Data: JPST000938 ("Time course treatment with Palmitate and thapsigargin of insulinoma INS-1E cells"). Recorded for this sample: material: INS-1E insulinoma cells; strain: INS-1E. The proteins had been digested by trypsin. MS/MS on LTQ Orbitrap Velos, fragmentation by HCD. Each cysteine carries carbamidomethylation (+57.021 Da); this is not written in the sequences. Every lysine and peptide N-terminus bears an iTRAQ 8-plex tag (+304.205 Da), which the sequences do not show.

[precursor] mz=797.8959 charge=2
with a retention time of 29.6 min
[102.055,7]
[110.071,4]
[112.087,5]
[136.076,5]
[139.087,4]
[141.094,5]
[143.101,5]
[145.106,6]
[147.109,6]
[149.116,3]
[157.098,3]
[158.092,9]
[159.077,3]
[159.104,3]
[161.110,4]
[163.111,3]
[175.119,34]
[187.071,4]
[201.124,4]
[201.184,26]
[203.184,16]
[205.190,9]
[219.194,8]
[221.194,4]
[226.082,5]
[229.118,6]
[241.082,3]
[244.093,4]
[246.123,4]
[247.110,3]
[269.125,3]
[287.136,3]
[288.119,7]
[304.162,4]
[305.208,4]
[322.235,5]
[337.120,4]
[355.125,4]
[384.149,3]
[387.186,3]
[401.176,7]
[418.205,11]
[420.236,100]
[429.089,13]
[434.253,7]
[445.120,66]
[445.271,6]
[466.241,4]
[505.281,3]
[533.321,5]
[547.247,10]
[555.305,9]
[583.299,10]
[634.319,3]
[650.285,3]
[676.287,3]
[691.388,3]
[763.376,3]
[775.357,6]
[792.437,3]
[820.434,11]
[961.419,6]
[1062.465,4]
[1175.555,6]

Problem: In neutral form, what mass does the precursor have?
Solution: Multiplying (m/z − 1.00728) by 2 gives a neutral mass of 1593.777 Da.

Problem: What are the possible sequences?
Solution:
1. DLTGEVEENER	0.99

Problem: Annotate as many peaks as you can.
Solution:
ion	m/z
y1	175.119
y2	304.162
y3	418.205
y4	547.247
y5	676.287
y6	775.357
y8	961.419
y9	1062.465
y10	1175.555
b1	420.236
b2	533.321
b4	691.388
b5	820.434
y1-NH3	158.092
y2-NH3	287.136
y3-NH3	401.176
a5	792.437
int TG	159.077
int GE	187.071
int EV-CO	201.124
int EN-H2O	226.082
int EV	229.118
int EN	244.093
int TGE	288.119
int TGEV	387.186
imm E	102.055
imm R-NH3	112.087
tag ion	305.208

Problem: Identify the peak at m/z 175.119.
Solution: What appears at m/z 175.119 is y1, namely the last residue (R), charge 1+.

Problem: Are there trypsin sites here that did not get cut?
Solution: Zero.